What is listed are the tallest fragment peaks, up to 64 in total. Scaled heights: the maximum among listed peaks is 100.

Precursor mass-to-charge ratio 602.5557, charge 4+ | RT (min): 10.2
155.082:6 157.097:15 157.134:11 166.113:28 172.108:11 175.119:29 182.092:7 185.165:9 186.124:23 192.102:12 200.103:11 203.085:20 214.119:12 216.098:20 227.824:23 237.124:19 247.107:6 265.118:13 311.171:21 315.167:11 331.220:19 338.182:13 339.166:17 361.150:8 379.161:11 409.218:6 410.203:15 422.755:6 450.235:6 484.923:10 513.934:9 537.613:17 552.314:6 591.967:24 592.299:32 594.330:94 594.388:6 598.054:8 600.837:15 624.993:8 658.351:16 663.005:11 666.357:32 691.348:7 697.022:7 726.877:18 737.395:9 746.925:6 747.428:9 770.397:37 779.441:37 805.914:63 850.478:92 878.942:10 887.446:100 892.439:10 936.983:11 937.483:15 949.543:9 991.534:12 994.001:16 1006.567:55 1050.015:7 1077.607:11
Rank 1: GVYTNVYASHDQVETIIADRR (0.99)
Calculated monoisotopic mass: 2406.1928 Da
Precursor error: +0.4 ppm
Intensity explained: 43%
Cleavages seen: 12 of 20
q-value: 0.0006
Order taken from the database: G1-V2, Y3-T4, Q12-E14, T15-D19
Peaks accounted for: 175.12 is y1 | 331.22 is y2 | 166.11 is y2++ | 422.76 is y7++ | 600.84 is y10++ | 658.35 is y11++ | 726.88 is y12++ | 484.92 is y12+++ | 770.40 is y13++ | 513.93 is y13+++ | 805.91 is y14++ | 537.61 is y14+++ | 887.45 is y15++ | 591.97 is y15+++ | 936.98 is y16++ | 624.99 is y16+++ | 994.00 is y17++ | 663.01 is y17+++ | 157.10 is b2 | 598.05 is p-H2O++++ | 315.17 is internal-TNV | 361.15 is internal-YTN-H2O | 379.16 is internal-YTN | 592.30 is y15+++ isotope | 937.48 is y16++ isotope

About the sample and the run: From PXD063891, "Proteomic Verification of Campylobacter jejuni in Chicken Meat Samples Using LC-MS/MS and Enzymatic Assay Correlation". Conditions of this sample: material: bacterial colonies isolated from retail chicken meat; medium: selective agar, microaerobic, 37 °C; extract: whole-cell lysate, in-gel trypsin digest. Digestion: trypsin. Data acquired on Orbitrap Exploris 240.